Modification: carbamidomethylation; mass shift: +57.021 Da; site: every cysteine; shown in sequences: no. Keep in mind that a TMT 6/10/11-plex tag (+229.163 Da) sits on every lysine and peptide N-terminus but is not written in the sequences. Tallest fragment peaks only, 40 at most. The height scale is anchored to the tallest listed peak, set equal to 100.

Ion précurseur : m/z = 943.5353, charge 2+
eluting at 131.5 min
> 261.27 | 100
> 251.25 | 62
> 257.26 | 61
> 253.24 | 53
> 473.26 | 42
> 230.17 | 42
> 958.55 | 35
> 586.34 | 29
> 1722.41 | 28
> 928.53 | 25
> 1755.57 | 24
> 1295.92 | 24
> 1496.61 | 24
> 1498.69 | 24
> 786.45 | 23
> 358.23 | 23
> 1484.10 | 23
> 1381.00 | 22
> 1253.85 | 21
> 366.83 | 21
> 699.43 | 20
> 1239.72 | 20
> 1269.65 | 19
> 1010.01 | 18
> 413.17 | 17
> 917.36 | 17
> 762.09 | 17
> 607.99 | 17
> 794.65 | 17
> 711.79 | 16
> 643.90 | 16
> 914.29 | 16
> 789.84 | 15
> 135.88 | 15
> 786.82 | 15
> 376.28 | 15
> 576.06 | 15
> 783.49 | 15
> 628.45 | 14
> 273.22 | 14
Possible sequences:
  QDLLSAAPADEVAK - secure, 99%
PTMs: only the fixed ones
Calculated monoisotopic mass: 1885.0562 Da
Cleavages seen: 7 of 13
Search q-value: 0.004
Source protein: ADP-ribosylation factor-like protein 3 (MGAL_10B044394, A0A8B6ELF4)
Protein positions: 128-141
Taxon: Mytilus galloprovincialis
Observed mass: 1885.056 Da
Order not fixed by the main ion series: P8-A13
Assigned peaks:
* 473.26 = b2
* 230.17 = whole tag
* 958.55 = y7
* 586.34 = b3
* 928.53 = b7
* 786.45 = b5
* 358.23 = b1
* 699.43 = b4
* 413.17 = int PADE
* 376.28 = y1

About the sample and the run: Organism: Mytilus galloprovincialis. Proteins were digested with trypsin. Instrument used: LTQ Orbitrap Elite.